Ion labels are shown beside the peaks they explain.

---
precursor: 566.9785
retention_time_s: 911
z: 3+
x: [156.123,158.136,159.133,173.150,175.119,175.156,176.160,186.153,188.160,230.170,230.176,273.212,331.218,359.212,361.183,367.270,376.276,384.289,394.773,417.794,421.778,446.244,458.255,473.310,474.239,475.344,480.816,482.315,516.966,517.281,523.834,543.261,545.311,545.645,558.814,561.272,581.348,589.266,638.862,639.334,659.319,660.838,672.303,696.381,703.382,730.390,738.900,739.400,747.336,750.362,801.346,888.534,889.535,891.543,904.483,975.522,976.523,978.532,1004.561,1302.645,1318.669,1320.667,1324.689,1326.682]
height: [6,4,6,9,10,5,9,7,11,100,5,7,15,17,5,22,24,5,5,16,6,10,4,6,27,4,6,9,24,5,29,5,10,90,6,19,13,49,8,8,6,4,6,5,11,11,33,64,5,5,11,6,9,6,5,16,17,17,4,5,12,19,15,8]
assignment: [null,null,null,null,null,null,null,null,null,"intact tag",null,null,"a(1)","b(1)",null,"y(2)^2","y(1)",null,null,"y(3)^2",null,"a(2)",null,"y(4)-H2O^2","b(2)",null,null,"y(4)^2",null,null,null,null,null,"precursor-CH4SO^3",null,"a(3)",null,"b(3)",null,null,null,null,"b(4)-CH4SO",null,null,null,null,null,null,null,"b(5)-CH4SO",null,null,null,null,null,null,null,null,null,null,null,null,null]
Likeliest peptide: (+229.16)-EDDM(+15.99)ETK(+229.16)K(+229.16) - almost certain, 99%
Chemical formula: C63[13C]12H126N13[15N]3O25S | Calculated mass: 1697.9114 Da | Precursor error: +1.3 ppm | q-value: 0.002 | Protein match: Protein phosphatase methylesterase 1 (PPME1, Q9Y570) | Residues: 274-281 | Order not shown by the fragments: none

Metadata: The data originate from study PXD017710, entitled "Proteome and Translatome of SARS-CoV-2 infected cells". The sample was sourced from Homo sapiens. Recorded for this sample: run type: fraction series; material: cells; fraction: 2. Proteolysis was carried out with trypsin. Instrument = Q Exactive HF; fragmentation = HCD.